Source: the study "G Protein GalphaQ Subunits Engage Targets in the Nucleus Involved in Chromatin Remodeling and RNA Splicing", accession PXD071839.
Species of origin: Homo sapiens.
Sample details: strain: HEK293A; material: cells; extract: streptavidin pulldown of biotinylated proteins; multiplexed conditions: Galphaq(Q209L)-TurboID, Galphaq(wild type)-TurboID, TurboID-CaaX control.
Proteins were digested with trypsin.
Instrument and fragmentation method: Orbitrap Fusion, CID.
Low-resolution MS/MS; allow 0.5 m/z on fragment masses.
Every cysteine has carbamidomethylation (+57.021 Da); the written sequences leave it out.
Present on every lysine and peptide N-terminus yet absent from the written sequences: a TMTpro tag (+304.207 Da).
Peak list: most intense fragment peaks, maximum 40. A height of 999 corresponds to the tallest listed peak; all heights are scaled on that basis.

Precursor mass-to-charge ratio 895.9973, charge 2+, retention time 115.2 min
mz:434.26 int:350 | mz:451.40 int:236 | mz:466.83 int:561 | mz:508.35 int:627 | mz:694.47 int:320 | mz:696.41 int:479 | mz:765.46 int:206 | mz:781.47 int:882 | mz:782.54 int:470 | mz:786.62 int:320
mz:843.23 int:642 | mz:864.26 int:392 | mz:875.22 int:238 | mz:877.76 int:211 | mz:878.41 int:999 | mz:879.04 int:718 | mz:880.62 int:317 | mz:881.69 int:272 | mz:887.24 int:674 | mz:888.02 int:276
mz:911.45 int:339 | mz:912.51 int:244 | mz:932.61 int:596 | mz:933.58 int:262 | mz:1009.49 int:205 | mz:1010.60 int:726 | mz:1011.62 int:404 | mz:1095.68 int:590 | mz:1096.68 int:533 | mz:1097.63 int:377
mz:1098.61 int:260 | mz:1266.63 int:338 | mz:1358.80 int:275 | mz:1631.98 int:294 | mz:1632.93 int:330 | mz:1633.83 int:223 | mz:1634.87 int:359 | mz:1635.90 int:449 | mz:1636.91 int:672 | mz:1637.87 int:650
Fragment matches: y1 at 451.40; y2 at 508.35; y3 at 694.47; y4 at 781.47; y5 at 880.62; y7 at 1095.68; b1 at 434.26; b3 at 696.41; b5 at 911.45; b6 at 1010.60; b4-18 at 765.46; b8-17 at 1266.63; parent-18^2 at 887.24; y4 13C at 782.54; b5 13C at 912.51; b6 13C at 1011.62
Proposed peptides: {"EYVSQVSWGK": 0.99}
Modifications: only the fixed ones
Molecular formula: C70[13C]14H129N15[15N]4O23
Calculated mass: 1789.9860 Da
Precursor error: -3.3 ppm
Bonds covered: 7 of 9
From protein: Coiled-coil domain-containing protein 8 (CCDC8, Q9H0W5)
Taxon: Homo sapiens
Order taken from the database: Y2-V3, S4-Q5